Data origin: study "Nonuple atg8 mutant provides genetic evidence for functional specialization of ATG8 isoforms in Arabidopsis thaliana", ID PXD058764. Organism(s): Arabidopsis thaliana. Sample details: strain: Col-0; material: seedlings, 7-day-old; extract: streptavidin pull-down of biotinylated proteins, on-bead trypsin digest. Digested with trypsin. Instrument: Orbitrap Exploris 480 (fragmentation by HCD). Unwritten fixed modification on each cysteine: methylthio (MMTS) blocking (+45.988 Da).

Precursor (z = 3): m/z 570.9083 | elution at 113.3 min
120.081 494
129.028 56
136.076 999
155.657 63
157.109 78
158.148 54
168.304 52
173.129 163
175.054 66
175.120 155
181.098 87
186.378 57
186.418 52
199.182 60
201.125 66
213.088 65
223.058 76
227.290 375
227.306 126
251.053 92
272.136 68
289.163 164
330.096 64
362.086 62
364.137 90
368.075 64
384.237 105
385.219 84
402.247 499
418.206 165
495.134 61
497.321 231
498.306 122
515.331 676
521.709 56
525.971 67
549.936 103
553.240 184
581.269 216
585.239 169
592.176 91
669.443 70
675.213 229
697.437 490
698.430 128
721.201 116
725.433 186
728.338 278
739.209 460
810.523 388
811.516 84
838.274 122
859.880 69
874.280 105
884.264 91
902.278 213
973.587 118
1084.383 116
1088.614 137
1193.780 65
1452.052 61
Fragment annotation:
- 175.12: y1 +R
- 289.16: y2 +N
- 418.21: y3 +E
- 581.27: y4 +Y
- 728.34: y5 +F
- 251.05: b2 +TC
- 364.14: b3 +I
- 157.11: y1-H2O
- 272.14: y2-NH3
- 223.06: a2
- 120.08: immonium F
- 136.08: immonium Y
Likeliest peptide: TCILDDFEFYENR
Assignment confidence: 99%
Runners-up: nothing close
Chemical formula: C75H107N17O25S2
Calculated monoisotopic mass: 1709.7065 Da
Bond coverage: 7 of 12
Precursor neutral mass: 1709.703 Da